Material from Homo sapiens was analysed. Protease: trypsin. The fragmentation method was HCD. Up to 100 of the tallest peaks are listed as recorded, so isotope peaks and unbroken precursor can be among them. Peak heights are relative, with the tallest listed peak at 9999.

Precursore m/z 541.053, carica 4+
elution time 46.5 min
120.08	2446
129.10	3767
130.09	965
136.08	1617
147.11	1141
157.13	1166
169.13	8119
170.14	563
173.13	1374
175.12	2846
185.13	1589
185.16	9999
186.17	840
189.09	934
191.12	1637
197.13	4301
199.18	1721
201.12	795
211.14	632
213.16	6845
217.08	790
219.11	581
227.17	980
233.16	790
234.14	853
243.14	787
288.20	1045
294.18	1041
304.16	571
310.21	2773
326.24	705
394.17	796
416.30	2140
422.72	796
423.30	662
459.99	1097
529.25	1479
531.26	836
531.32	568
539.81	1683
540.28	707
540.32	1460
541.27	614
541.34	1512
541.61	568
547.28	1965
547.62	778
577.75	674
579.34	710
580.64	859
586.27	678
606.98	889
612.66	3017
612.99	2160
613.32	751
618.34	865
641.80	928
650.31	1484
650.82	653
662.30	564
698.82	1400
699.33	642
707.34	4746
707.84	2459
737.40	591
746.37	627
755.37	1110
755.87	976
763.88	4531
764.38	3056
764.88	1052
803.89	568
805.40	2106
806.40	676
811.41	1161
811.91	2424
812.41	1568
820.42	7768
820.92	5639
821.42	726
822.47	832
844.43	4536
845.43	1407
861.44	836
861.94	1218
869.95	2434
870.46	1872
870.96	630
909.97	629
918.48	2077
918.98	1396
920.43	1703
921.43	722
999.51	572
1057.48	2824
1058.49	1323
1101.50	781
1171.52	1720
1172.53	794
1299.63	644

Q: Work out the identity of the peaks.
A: int. PV-CO 169.13, int. PV-CO M+1 170.14, y1 175.12, a2 185.16, a2 M+1 186.17, int. PV 197.13, int. LL-CO 199.18, int. LP 211.14, b2 213.16, int. LL 227.17, int. NK 243.14, y2 288.20, int. LPV 310.21, b3 326.24, y3 416.30, b4 423.30, y8²⁺ 529.25, y4 531.32, y13³⁺ 547.28, y13³⁺ M+1 547.62, y9-NH3²⁺ 577.75, y9²⁺ 586.27, y15³⁺ 612.66, y15³⁺ M+1 612.99, y15³⁺ M+2 613.32, y10-NH3²⁺ 641.80, y10²⁺ 650.31, y10²⁺ M+1 650.82, y11-NH3²⁺ 698.82, y11-NH3²⁺ M+1 699.33, y11²⁺ 707.34, y11²⁺ M+1 707.84, y12-NH3²⁺ 755.37, y12-NH3²⁺ M+1 755.87, y12²⁺ 763.88, y12²⁺ M+1 764.38, y12²⁺ M+2 764.88, y6 805.40, y6 M+1 806.40, y13-H2O²⁺ 811.41, y13-NH3²⁺ 811.91, y13-NH3²⁺ M+1 812.41, y13²⁺ 820.42, y13²⁺ M+1 820.92, y13²⁺ M+2 821.42, y14-NH3²⁺ 861.44, y14-NH3²⁺ M+1 861.94, y14²⁺ 869.95, y14²⁺ M+1 870.46, y14²⁺ M+2 870.96, y15-NH3²⁺ 909.97, y15²⁺ 918.48, y15²⁺ M+1 918.98, y7 920.43, y7 M+1 921.43, y8 1057.48, y8 M+1 1058.49, y9 1171.52, y9 M+1 1172.53, y10 1299.63

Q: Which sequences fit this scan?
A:
1) VLLPVLLNKNHDNC[+57.0215]DKIR [99%]

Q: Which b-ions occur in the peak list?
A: b2, b3 and b4.

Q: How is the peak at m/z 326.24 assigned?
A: m/z 326.24 is b3: the first 3 residues (VLL), charge 1+.

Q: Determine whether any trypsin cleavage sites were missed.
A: The chain stayed uncut after K9 and K16, which makes 2.

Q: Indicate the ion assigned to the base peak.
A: m/z 185.16 is assigned as a2, that is, the first 2 residues (VL), charge 1+, minus CO.